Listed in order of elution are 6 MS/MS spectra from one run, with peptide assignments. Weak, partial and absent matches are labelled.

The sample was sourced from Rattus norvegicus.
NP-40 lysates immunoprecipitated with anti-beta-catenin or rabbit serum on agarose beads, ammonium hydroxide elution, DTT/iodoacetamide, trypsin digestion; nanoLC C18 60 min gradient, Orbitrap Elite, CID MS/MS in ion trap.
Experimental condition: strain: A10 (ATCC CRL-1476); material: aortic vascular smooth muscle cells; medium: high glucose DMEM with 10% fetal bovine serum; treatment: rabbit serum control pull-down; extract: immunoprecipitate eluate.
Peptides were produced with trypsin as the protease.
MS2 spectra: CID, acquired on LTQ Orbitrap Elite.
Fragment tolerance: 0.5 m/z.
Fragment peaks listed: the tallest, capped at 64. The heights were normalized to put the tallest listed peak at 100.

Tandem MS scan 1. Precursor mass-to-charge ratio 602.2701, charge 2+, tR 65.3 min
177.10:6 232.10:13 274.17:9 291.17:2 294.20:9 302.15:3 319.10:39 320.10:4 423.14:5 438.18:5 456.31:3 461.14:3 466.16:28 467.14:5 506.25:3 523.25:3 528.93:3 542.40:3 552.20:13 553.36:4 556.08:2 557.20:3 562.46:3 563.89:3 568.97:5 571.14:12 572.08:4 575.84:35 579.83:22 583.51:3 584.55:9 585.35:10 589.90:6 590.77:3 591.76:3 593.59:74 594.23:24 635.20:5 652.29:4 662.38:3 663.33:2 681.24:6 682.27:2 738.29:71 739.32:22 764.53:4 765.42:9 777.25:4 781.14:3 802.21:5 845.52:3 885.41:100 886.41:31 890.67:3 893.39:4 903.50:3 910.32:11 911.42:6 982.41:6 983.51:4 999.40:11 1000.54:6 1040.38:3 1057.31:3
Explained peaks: 885.41 is y7, 593.59 is precursor-H2O 2+, 738.29 is y6, 319.10 is b2, 886.41 is y7 M+1, 466.16 is b3, 594.23 is precursor-NH3 2+, 739.32 is y6 M+1, 552.20 is y4, 910.32 is b7, 999.40 is y8, 294.20 is y2, 177.10 is a1, 681.24 is y5, 982.41 is y8-NH3, 911.42 is b7 M+1, 1000.54 is y8 M+1, 438.18 is a3, 467.14 is b3 M+1, 423.14 is y3, 635.20 is b5-NH3, 652.29 is b5, 893.39 is b7-NH3, 553.36 is y4 M+1, 983.51 is y8-NH3 M+1, 302.15 is b2-NH3, 1040.38 is b8-NH3, 1057.31 is b8, 506.25 is b4-NH3, 523.25 is b4, 682.27 is y5 M+1, 291.17 is a2
Candidate sequences: {"[Carbamidomethyl]-FNFGEEEFK": 0.70}

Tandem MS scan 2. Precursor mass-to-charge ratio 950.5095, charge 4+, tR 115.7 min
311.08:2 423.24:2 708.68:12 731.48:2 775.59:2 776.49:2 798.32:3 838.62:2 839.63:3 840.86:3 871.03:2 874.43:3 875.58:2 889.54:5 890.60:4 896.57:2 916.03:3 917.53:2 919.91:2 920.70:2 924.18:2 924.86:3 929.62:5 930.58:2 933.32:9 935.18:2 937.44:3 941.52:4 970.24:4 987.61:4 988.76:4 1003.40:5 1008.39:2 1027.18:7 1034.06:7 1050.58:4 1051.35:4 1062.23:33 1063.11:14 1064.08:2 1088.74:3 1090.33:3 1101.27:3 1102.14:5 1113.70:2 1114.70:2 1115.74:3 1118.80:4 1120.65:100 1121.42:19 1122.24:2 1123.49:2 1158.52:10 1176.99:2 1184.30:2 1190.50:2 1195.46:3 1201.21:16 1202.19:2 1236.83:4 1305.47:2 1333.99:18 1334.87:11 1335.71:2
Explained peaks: 1120.65 is y31 3+, 1062.23 is y19 2+, 1333.99 is y24 2+, 708.68 is y19 3+, 987.61 is b10-H2O, 1236.83 is b23 2+, 1115.74 is b11-H2O, 874.43 is b9-H2O, 423.24 is b4-H2O, 776.49 is b8-NH3, 875.58 is b9-H2O M+1
Candidate sequences: {"QAQIPLAAVIKPFADIPSNE[Carbamidomethyl]TPLYLVNHGESGPVR": 0.10, "QAQIPLAAVIKPFAD[Carbamidomethyl]IPSNETPLYLVNHGESGPVR": 0.10, "QAQIPLAAVIKPFADIPSNETPLYLVNH[Carbamidomethyl]GESGPVR": 0.05}

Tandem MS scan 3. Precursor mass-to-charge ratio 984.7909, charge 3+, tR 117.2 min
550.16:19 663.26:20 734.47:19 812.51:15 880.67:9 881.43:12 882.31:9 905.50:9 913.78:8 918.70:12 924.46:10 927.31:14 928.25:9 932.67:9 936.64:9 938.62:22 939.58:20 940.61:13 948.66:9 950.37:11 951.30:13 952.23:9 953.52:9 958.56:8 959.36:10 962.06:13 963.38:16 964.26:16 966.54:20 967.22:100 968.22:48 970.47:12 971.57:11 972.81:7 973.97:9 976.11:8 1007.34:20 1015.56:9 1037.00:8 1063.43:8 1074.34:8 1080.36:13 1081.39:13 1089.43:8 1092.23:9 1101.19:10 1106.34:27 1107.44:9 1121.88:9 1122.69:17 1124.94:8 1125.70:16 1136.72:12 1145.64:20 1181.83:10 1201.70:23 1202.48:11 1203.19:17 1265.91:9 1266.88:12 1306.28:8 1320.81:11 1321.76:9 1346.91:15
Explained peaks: -
Candidate sequences: no reliable match

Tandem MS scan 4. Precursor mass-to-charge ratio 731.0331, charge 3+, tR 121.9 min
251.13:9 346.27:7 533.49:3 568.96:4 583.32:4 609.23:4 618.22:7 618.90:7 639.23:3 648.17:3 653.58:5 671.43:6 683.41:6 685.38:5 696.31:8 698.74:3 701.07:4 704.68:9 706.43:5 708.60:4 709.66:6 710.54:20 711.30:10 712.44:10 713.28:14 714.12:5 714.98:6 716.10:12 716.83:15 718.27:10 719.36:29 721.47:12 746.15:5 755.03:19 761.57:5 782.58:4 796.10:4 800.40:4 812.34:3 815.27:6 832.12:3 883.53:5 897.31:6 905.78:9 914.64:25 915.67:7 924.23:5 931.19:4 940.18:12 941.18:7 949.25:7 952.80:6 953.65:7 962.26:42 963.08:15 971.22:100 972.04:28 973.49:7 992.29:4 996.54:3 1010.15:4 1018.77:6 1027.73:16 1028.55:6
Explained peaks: -
Candidate sequences: no peptide assigned

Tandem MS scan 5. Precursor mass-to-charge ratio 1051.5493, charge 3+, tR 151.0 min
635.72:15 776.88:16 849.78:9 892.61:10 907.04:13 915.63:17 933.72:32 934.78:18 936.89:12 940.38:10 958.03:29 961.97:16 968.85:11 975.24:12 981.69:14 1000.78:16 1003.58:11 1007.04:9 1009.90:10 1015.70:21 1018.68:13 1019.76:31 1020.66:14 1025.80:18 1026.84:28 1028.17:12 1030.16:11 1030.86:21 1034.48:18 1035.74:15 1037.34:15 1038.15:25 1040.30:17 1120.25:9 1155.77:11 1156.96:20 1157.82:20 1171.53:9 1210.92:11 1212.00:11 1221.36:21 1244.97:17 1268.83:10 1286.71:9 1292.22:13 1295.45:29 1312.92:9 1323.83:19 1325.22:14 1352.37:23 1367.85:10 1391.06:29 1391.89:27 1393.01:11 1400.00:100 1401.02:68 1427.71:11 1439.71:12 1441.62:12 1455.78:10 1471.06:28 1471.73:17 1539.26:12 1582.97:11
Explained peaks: 1400.00 is y25 2+, 1471.06 is y27 2+, 1221.36 is y22 2+, 1323.83 is y12, 915.63 is b17 2+, 776.88 is b14 2+, 1455.78 is b13, 849.78 is y16 2+
Candidate sequences: {"LVAAPLFELYDNAPGYGPIISSLPQLLSR with a calcium ion in place of two protons (+37.947 Da); the site is not settled": 0.30}

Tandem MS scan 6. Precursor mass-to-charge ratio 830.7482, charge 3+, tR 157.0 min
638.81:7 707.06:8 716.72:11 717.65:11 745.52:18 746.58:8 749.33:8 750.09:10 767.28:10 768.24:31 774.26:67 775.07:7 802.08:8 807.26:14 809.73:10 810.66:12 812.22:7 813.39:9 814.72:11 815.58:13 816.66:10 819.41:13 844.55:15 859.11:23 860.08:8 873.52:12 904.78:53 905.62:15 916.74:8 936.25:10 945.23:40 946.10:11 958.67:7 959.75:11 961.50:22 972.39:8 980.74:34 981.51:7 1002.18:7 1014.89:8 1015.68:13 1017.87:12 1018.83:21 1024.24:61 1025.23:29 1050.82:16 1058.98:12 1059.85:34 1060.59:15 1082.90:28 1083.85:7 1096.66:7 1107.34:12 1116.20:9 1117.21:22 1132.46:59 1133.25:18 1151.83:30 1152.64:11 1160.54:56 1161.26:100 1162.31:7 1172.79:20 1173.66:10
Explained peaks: 774.26 is b9, 1024.24 is y20 2+, 1160.54 is y23 2+, 945.23 is y18 2+, 1059.85 is y21 2+ or b22 2+, 980.74 is y19 2+, 859.11 is y16 2+, 1117.21 is y22 2+, 1172.79 is b24 2+, 745.52 is y7, 844.55 is y8, 873.52 is b18 2+, 716.72 is b15 2+, 959.75 is b20 2+, 767.28 is b16 2+, 1116.20 is b23 2+, 746.58 is y7 M+1, 916.74 is y17 2+, 775.07 is b9 M+1
Candidate sequences: {"AVSDASAGDYGSAIETLVTAISLIK with a calcium ion in place of two protons (+37.947 Da); the site is not settled": 0.90}